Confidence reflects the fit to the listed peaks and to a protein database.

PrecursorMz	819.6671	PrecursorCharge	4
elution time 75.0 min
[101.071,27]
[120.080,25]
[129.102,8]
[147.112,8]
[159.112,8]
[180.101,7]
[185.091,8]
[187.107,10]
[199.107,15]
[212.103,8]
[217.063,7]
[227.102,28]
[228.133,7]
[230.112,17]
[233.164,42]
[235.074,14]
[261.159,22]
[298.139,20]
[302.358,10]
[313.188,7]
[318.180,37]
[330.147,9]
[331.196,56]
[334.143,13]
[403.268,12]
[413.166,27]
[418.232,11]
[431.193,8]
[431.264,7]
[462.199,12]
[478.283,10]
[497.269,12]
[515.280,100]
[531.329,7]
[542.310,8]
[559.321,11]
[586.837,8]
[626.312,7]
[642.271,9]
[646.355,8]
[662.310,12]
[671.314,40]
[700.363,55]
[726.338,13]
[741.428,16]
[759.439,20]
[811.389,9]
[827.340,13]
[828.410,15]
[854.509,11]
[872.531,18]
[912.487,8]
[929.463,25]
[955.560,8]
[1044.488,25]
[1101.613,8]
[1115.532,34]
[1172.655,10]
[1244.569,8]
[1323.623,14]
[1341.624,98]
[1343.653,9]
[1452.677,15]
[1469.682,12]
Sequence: LFGLGASLLTQASTLM[+15.9949]SVQPEADTQGQPSPSK, 0.99
Modifications: oxidation on M16
Molecular formula: C141H231N37O50S
Error: +0.1 ppm
Explained intensity: 91%
Cleavages seen: 21 of 31
Labelled peaks: 101.07: immonium Q; 120.08: immonium F; 129.10: y1-H2O; 147.11: y1; 159.11: internal SV-CO; 185.09: internal PS; 187.11: internal SV; 199.11: internal PE-CO; 212.10: internal TQ-H2O; 217.06: internal M[+15.9949]S-H2O; 227.10: internal PE; 228.13: internal VQ; 230.11: internal TQ; 233.16: a2; 235.07: internal M[+15.9949]S; 261.16: b2; 298.14: internal PEA; 313.19: y3-H2O; 318.18: b3; 331.20: y3; 334.14: internal M[+15.9949]SV; 403.27: a4; 413.17: internal PEAD; 418.23: y4; 431.26: b4; 462.20: internal M[+15.9949]SVQ; 497.27: y5-H2O; 515.28: y5; 531.33: a6; 559.32: b6; 626.31: y6-NH3; 642.27: internal PEADTQ; 646.36: b7; 662.31: y13-H2O(2+); 671.31: y13(2+); 700.36: y7; 726.34: y14-H2O(2+); 741.43: b8-H2O; 759.44: b8; 811.39: y8-NH3; 828.41: y8; 854.51: b9-H2O; 872.53: b9; 929.46: y9; 955.56: b10-H2O; 1044.49: y10; 1101.61: b11; 1115.53: y11; 1172.66: b12; 1244.57: y12; 1323.62: y13-H2O; 1341.62: y13; 1469.68: y14

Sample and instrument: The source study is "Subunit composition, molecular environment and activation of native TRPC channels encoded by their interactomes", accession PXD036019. The study's record names Mus musculus and Rattus norvegicus. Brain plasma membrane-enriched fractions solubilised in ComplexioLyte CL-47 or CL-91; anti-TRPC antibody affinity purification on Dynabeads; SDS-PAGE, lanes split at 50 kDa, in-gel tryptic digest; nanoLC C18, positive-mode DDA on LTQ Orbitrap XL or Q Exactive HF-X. Sample details: material: brain plasma membrane-enriched fraction; genotype: TRPC1 knockout; treatment: affinity purification with anti-TRPC1 antibodies (1A+1B); extract: solubilised in ComplexioLyte CL-91. Digestion was done with trypsin.